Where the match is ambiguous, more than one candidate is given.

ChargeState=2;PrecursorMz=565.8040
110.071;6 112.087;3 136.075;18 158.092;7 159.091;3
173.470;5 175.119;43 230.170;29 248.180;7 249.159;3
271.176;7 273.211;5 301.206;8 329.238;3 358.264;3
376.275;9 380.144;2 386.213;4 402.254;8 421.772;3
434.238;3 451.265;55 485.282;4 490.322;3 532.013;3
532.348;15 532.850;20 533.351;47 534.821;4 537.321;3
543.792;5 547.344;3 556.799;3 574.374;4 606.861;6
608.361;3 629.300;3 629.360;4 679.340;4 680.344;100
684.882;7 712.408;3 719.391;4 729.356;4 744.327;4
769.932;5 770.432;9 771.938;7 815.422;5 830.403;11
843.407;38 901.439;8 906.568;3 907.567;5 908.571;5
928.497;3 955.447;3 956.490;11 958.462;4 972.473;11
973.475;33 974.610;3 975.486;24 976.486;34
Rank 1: [TMT6plex]-ATYDYLR
Confidence: 95%
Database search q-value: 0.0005
From protein: Vacuolar protein sorting-associated protein 29 (CTHT_0002370, G0RZB5)
Position in protein: 46-52
Protein's organism: Chaetomium thermophilum
Measured neutral mass: 1129.593 Da
Order not fixed by the main ion series: Y3-D4
Ions assigned: y1 175.119 | y3 451.265 | y5 729.356 | y6 830.403 | b1 301.206 | b2 402.254 | b4 680.344 | b5 843.407 | b6 956.490 | y1-NH3 158.092 | y2-NH3 271.176 | y3-NH3 434.238 | a1 273.211 | a3 537.321 | a6 928.497 | precursor-H2O++ 556.799 | int(TYD) 380.144 | imm R-NH3 112.087 | imm Y 136.075 | intact tag 230.170

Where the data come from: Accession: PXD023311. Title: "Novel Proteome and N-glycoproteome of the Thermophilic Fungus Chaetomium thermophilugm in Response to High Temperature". Sample: Thermochaetoides thermophila. Experimental condition: strain: CGMCC 3.17990; material: mycelium; medium: CCM medium; time: 3 days growth; temperature: 30, 50 and 55 °C mixed in one TMT set; fraction: 3. Peptides were generated by digestion with trypsin. Which instrument and fragmentation? Q Exactive Plus and HCD.